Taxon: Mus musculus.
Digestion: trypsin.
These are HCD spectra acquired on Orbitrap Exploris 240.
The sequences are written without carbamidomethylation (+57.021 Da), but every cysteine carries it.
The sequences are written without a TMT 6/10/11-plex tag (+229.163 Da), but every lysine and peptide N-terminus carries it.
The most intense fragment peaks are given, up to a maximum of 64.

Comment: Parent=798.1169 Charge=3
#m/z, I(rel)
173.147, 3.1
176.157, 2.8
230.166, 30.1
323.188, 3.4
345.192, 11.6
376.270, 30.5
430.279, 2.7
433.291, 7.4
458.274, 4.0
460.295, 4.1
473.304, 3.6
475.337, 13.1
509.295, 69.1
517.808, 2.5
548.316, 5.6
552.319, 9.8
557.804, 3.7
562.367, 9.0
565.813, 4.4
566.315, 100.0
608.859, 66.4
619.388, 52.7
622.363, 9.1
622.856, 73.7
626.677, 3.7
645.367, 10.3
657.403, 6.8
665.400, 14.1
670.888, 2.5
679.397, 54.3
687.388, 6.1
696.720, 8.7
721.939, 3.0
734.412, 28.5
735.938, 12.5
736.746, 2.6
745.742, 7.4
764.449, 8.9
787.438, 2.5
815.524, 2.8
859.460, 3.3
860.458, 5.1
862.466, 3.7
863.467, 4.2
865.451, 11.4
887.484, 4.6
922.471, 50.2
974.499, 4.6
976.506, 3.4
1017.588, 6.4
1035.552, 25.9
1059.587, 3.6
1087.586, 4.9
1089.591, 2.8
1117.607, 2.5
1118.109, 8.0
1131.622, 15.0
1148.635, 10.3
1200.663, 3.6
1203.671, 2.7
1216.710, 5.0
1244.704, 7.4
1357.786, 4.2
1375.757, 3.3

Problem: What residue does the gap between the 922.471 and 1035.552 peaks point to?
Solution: Measured gap 113.081 versus residue mass 113.084: a match to leucine or isoleucine (L/I).

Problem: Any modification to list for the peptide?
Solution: Nope.

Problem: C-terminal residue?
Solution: The residue is lysine (K).

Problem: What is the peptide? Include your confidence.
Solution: {"DIKSDNILLGMDGSVK": 0.99}

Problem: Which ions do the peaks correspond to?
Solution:
566.315,b6 2+
622.856,b7 2+
509.295,b5 2+
679.397,b8 2+
619.388,y4
922.471,y7
376.270,y1
230.166,cleaved tag
734.412,y5
1035.552,y8
1131.622,b6
475.337,y2
735.938,b9 2+
345.192,b1
865.451,y6
1148.635,y9
622.363,y10-H2O 2+
562.367,y3
764.449,b10 2+
1244.704,b7
1017.588,b5
1216.710,a7
887.484,b12 2+
565.813,y9-H2O 2+
1357.786,b8
458.274,b2
557.804,b6-NH3 2+
1375.757,y11
815.524,b3
430.279,a2
670.888,b8-NH3 2+

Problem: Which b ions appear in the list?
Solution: b1, b2, b3, b5, b6, b7, b8, b9, b10 and b12.